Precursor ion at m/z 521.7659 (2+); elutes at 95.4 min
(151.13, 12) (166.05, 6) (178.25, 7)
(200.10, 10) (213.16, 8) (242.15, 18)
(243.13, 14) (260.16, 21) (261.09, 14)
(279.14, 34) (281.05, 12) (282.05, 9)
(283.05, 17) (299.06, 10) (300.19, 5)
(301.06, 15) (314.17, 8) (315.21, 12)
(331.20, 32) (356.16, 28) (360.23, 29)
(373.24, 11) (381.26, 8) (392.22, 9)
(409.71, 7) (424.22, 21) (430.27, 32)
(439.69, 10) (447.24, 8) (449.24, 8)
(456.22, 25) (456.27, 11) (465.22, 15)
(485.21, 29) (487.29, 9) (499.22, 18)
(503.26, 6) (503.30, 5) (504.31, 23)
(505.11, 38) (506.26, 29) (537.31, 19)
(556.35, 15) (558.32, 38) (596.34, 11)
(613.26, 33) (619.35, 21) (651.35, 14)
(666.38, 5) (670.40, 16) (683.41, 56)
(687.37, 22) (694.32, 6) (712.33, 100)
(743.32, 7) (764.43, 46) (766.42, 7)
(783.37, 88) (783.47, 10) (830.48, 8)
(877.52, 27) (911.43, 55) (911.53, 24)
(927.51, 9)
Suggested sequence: [-17.0265]-QLMEQVAQL [99%]
Modifications: cyclisation to pyroglutamate on the N-terminus
Chemical formula: C45H75N11O15S
Precursor error: +0.7 ppm
Source protein: Dynactin subunit 1 (DCTN1, Q14203)
Location: 1184-1192
Order not shown by the fragments: Q1-M3
Peak annotations: y2-18 (242.15); y2-17 (243.13); y2 (260.16); y3-17 (314.17); y3 (331.20); b3 (356.16); y4 (430.27); b4 (485.21); y5 (558.32); b5 (613.26); y6 (687.37); b6-18 (694.32); b6 (712.33); b7 (783.37); b8 (911.43)
Probably co-isolated: VLFPVNLQL (2+), giving b2 (213.16); b3 (360.23); y3 (373.24); y4 (487.29); b5 (556.35); b6 (670.40); y6 (683.41); b7 (783.47); y7 (830.48); b8 (911.53)

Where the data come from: The sample was taken from Homo sapiens. Recorded for this sample: material: CD34-enriched hematopoietic progenitor cells from mobilized blood; clinical group: benign (no hematological malignancy); extract: HLA class I peptides (W6/32 immunoaffinity); method: nano-LC-MS/MS, Orbitrap Fusion Lumos, CID, positive. Keep in mind that nobody digested this sample with a protease before measuring it. Method used for fragmentation: CID.